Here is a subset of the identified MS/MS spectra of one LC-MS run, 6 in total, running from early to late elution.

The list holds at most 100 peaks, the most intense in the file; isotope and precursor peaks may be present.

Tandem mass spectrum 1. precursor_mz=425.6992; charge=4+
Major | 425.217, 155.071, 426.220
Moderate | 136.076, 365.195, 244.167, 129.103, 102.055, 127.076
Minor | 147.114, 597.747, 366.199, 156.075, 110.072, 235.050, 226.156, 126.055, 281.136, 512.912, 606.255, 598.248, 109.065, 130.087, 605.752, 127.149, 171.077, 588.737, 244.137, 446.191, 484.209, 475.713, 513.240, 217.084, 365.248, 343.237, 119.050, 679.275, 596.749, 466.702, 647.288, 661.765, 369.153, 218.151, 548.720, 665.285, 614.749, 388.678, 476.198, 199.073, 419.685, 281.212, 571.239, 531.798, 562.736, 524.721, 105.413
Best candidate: YN(deam)EHRHESSSEVPK, fairly confident
Marked peaks:
immonium E	102.055
immonium H	110.072
y1-H2O+	129.103
y1-NH3+	130.087
immonium Y	136.076
y1+	147.114
y2-H2O+	226.156
y2+	244.167
y3+	343.237
b6++	419.685
b7++	484.209
y13+++	512.912
b9++	571.239
b10-H2O++	605.752
b10-H2O++ isotope	606.255
b10++	614.749
b11++	679.275

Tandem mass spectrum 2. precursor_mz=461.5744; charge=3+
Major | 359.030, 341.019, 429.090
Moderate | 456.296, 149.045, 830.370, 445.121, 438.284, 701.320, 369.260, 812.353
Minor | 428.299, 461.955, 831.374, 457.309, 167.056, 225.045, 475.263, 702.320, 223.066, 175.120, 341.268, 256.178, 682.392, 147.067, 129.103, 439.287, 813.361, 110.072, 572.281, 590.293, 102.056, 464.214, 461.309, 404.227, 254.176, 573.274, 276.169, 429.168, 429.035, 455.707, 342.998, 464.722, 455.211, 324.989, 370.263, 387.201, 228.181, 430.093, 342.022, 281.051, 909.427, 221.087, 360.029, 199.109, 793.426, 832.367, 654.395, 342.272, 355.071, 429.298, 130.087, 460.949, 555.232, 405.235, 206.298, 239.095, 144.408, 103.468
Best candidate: RVISPEE(-h2o)DAQTR, fairly confident
Marked peaks:
immonium E	102.056
y1+	175.120
a2+	228.181
b2+	256.178
y2+	276.169
a3+	341.268
a3+ isotope	342.272
b3+	369.260
b3+ isotope	370.263
y3-NH3+	387.201
y3+	404.227
a4+	428.299
b4-H2O+	438.284
b4-H2O+ isotope	439.287
y8-H2O++	455.211
b4+	456.296
y8++	464.214
y4+	475.263
y5-H2O+	572.281
y5+	590.293
a6+	654.395
b6+	682.392
y6+	701.320
y6+ isotope	702.320
b7+	793.426
y7-H2O+	812.353
y7-H2O+ isotope	813.361
y7+	830.370
y7+ isotope	831.374

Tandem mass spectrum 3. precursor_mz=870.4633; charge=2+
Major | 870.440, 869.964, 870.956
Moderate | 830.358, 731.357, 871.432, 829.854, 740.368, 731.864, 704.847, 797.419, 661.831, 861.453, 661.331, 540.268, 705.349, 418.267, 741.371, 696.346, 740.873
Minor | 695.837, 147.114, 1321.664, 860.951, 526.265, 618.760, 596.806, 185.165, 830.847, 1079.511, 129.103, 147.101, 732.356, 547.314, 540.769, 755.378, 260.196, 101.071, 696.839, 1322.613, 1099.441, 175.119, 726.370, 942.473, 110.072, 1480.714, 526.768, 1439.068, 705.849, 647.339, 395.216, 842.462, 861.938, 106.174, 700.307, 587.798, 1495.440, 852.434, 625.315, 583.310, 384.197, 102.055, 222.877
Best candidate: LVQENSRDHIESAIK as its M+1 isotope, confident
Marked peaks:
immonium Q	101.071
immonium E	102.055
immonium H	110.072
y1-H2O+	129.103
y1+	147.114
a2+	185.165
y2+	260.196
y4+	418.267
b9++	540.268
b9++ isotope	540.769
y5+	547.314
b10-H2O++	587.798
b10++	596.806
b11++	661.331
b11++ isotope	661.831
b12-H2O++	695.837
b12-NH3++	696.346
b12++	704.847
b12++ isotope	705.349
b12++ 2nd isotope	705.849
b13-H2O++	731.357
b13-H2O++ isotope	731.864
b13++	740.368
b13++ isotope	740.873
b13++ 2nd isotope	741.371
y13-NH3++	755.378
precursor-H2O++	860.951
precursor-NH3++	861.453
precursor++	869.964
b8+	942.473
b9+	1079.511
b11+	1321.664

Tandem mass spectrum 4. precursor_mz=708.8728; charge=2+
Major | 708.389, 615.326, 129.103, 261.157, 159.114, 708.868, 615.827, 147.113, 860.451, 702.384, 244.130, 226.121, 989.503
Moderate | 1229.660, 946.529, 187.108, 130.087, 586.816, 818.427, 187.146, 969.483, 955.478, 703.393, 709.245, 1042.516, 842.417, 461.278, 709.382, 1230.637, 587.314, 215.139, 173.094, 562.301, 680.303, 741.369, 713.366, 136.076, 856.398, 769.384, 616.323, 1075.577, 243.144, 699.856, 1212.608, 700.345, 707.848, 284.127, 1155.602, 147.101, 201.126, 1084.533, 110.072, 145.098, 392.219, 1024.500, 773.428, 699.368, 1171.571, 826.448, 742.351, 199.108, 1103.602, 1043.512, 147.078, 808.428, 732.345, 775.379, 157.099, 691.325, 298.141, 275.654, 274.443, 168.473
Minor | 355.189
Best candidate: SVGPEKDIESINK as its M+1 isotope, fairly confident
Marked peaks:
y1-H2O+	129.103
y1-NH3+	130.087
y1+	147.113
int. VG	157.099
a2+	159.114
b2+	187.108
int. SI	201.126
b3-H2O+	226.121
b3+	244.130
y2+	261.157
int. GPE	284.127
y4+	461.278
y10++	586.816
y10++ isotope	587.314
y11++	615.326
y11++ isotope	615.827
precursor-H2O++	699.368
precursor-NH3++	699.856
b7+	713.366
b8-H2O+	808.428
y7+	818.427
b8+	826.448
y8+	946.529
b9+	955.478
b10-H2O+	1024.500
b10+	1042.516
b10+ isotope	1043.512
y9+	1075.577
b11+	1155.602
y11-NH3+	1212.608
y11+	1229.660

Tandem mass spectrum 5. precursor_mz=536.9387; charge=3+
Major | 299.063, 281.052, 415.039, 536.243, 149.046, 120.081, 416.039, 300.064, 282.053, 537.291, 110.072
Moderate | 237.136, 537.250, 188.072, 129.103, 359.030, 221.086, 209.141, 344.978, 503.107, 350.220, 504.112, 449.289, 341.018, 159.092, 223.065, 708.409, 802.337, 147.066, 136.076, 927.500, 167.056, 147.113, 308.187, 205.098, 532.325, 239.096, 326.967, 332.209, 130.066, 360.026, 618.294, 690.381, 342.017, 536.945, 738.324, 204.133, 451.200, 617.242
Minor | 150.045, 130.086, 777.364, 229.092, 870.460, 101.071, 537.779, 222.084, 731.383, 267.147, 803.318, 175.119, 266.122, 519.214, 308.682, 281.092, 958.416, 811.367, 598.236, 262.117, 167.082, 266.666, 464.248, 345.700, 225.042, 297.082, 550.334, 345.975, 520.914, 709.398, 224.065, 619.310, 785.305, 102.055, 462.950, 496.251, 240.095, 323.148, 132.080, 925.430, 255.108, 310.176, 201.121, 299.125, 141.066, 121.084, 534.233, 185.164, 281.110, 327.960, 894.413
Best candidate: HVIVTTGVGQHQM(ox)W, confident
Marked peaks:
immonium Q	101.071
immonium H	110.072
immonium W	159.092
y1+	205.098
a2+	209.141
b2+	237.136
b5-H2O++	266.666
b3-H2O+	332.209
b7-H2O++	345.700
b3+	350.220
b4+	449.289
y7++	451.200
b5-H2O+	532.325
b5+	550.334
y4+	617.242
b7-H2O+	690.381
b7+	708.409
y6-NH3+	785.305
y6+	802.337
y8+	958.416

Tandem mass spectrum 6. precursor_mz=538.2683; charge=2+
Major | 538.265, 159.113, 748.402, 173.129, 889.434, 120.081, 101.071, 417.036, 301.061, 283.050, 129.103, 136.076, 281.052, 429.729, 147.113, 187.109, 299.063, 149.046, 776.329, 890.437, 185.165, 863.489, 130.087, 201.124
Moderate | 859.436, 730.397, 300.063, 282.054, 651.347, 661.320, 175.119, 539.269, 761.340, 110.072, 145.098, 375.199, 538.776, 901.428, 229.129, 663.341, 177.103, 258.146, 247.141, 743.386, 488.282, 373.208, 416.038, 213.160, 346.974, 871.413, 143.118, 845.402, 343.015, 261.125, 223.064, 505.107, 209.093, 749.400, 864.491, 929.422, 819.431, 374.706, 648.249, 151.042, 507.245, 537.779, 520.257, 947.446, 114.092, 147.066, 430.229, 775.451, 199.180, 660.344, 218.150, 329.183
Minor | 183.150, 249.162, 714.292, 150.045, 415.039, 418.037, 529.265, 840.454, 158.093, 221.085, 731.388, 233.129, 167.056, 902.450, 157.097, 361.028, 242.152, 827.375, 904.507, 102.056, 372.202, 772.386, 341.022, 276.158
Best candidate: SVIDVYTEK plus a sodium ion in place of a proton (+21.982 Da), site not determined, fairly confident
Marked peaks:
immonium E	102.056
y1-H2O+	129.103
y1-NH3+	130.087
immonium Y	136.076
y1+	147.113
a2+	159.113
b2+	187.109
y2-H2O+	258.146
y2+	276.158
precursor-H2O++	529.265
y6+	776.329
y7-H2O+	871.413
y7+	889.434
y7+ isotope	890.437
a8+	901.428
b8+	929.422

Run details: Organism(s): Saccharomyces cerevisiae. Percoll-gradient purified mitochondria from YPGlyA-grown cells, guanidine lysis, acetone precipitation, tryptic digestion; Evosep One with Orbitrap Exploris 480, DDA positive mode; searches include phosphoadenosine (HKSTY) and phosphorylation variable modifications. Sample details: material: mitochondria; genotype: fmp40 deletion; method: Orbitrap Exploris 480, DDA positive mode. Proteins were digested with trypsin. The fragments were produced by HCD.